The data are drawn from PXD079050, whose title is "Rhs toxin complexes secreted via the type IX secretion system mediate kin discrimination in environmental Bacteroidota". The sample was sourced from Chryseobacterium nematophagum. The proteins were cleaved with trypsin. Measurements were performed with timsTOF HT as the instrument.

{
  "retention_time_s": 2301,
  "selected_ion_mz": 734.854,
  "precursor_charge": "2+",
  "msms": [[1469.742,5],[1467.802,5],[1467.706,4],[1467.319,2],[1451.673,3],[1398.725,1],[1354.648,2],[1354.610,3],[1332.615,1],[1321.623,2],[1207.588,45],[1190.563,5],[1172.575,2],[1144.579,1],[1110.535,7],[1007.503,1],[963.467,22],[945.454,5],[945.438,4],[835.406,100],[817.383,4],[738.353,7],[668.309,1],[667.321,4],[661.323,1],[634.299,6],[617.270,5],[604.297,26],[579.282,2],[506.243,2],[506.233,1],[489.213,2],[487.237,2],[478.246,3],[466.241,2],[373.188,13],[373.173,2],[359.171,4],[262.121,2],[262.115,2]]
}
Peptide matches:
* FNPFQPASNGYAR (very high)
Formula: C67H93N19O19
Calculated monoisotopic mass: 1467.6895 Da
Explained intensity: 84%
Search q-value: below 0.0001
Protein match: T9SS C-terminal target domain-containing protein (D1632_14900, A0A3M7L9F9)
Location: 100-112
Protein's organism: Chryseobacterium nematophagum
Neutral mass: 1467.693 Da
Peak identities:
ion	m/z
b2	262.121
b3	359.171
internal PFQ	373.188
y4	466.241
a4	478.246
b4-NH3	489.213
b4	506.243
y11 2+	604.297
b5-NH3	617.270
b5	634.299
y12 2+	661.323
y6	667.321
y7	738.353
y8	835.406
y9-H2O	945.454
y9	963.467
y10	1110.535
y11-NH3	1190.563
y11	1207.588
y12	1321.623